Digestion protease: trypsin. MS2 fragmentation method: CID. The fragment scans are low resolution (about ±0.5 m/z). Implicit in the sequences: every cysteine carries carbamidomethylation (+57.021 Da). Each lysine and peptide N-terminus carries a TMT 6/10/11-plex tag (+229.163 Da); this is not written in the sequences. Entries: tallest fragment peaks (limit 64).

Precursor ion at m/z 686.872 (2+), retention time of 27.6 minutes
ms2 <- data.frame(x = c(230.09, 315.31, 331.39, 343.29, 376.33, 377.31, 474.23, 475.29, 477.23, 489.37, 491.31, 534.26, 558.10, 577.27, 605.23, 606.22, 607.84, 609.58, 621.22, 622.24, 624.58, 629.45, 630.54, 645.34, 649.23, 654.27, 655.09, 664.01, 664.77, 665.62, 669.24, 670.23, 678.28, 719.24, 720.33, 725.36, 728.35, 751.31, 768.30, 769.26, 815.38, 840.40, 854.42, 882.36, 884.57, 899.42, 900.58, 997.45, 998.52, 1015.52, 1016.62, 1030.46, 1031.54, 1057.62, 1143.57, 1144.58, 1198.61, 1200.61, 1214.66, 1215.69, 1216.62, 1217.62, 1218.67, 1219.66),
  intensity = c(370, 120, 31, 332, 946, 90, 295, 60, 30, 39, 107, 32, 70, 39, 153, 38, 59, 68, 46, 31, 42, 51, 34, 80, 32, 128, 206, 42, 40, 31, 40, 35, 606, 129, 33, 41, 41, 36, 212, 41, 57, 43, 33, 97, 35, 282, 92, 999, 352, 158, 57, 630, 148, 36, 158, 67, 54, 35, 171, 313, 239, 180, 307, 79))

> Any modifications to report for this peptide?
None to report.

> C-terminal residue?
Residue: lysine (K).

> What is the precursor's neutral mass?
The neutral mass is 1371.729 Da, from (m/z − 1.00728) × 2.

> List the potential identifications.
IMMNYDK
Est. probability: 99%
Other possibilities: none found

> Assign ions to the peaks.
ion	m/z
b6	997.45
y1	376.33
y6	1030.46
p-H2O^2+	678.28
b6 isotope	998.52
b1	343.29
b2	474.23
y5	899.42
y4	768.30
b3	605.23
y6 isotope	1031.54
b4	719.24
y3	654.27
a1	315.31
y2	491.31
b5	882.36
y5 isotope	900.58
y1 isotope	377.31
b2 isotope	475.29
y4 isotope	769.26
a3	577.27
b3 isotope	606.22
y4-NH3	751.31
a5	854.42
b4 isotope	720.33